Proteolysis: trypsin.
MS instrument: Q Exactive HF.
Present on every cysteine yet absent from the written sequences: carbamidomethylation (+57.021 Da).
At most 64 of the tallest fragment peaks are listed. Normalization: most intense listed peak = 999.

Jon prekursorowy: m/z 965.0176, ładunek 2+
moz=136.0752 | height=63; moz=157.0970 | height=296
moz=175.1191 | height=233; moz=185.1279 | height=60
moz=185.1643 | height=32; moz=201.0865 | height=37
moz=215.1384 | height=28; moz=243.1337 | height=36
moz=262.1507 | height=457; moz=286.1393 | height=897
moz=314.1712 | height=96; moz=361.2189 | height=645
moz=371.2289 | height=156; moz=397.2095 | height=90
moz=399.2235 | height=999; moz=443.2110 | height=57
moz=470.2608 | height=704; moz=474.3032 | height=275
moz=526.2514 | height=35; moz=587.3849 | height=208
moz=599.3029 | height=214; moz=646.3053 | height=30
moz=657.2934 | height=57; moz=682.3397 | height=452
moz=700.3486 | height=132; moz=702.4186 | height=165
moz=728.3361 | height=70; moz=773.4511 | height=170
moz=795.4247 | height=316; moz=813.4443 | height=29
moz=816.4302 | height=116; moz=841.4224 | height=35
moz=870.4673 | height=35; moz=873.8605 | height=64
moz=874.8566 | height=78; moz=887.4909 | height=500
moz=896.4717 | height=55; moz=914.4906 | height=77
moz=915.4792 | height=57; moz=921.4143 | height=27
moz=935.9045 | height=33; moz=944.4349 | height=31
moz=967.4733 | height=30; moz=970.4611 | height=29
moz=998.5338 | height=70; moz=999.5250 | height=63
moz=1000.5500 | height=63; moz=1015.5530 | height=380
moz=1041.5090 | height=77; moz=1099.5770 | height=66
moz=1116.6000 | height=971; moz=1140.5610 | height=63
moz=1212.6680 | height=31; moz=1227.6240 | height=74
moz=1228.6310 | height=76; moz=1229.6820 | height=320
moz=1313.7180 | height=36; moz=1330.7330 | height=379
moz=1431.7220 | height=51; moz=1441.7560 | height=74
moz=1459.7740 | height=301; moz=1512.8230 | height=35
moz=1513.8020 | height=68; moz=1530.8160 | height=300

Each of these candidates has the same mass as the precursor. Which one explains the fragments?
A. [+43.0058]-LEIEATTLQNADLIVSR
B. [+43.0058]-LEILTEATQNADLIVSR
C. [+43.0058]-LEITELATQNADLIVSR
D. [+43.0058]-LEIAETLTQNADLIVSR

Pick D, [+43.0058]-LEIAETLTQNADLIVSR. Series b and y, matched ions: 19 for A, 17 for B, 17 for C and 22 for D.

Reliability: 90%
Labelled peaks: y1 (175.1191) | y2 (262.1507) | y3 (361.2189) | y4 (474.3032) | y5 (587.3849) | y6 (702.4186) | y7 (773.4511) | y8 (887.4909) | y9 (1015.5530) | y10 (1116.6000) | y11 (1229.6820) | y12 (1330.7330) | y13 (1459.7740) | y14 (1530.8160) | b1 (157.0970) | b2 (286.1393) | b3 (399.2235) | b4 (470.2608) | b5 (599.3029) | b6 (700.3486) | b8 (914.4906) | b11 (1227.6240) | y8-NH3 (870.4673) | y9-NH3 (998.5338) | y10-NH3 (1099.5770) | y11-NH3 (1212.6680) | y13-H2O (1441.7560) | b6-H2O (682.3397) | b7-H2O (795.4247) | b8-H2O (896.4717) | a3 (371.2289) | int. IA (185.1279) | int. AE (201.0865) | int. TL (215.1384) | int. EI (243.1337) | int. EIA (314.1712) | int. EIAE (443.2110) | b11 13C (1228.6310)